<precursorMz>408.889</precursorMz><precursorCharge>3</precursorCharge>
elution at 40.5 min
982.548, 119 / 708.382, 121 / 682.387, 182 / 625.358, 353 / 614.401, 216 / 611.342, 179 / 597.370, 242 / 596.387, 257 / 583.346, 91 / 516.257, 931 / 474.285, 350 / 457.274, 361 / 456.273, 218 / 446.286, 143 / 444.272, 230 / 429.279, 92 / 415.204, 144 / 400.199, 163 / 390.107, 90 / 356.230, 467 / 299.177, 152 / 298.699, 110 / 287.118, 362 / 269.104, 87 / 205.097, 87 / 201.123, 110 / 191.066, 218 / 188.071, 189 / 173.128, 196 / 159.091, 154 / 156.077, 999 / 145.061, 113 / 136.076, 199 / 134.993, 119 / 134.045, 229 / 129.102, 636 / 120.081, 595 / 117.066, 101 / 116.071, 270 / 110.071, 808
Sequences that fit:
- SGNRPLTVIMH (prob. 99%)
Formula: C52H89N17O15S; Monoisotopic mass: 1223.6445 Da; Matched intensity: 27%; Bonds covered: 5 of 10; Source protein: 3',5'-cyclic-AMP phosphodiesterase 4D (PDE4D, Q08499); Position in protein: 415-425; Protein's organism: Homo sapiens
Identified fragments:
  110.071 imm. H
  117.066 a2
  145.061 b2
  156.077 y1
  269.104 y2-H2O
  287.118 y2
  400.199 y3
  415.204 b4
  708.382 b7-H2O

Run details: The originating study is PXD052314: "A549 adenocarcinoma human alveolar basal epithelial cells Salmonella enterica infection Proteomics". Species in the dataset: Escherichia coli and Homo sapiens. Experimental condition: strain: A549; material: cells. Which protease was used? None; the peptides were measured undigested. Instrument: Orbitrap Exploris 480; fragmentation: HCD.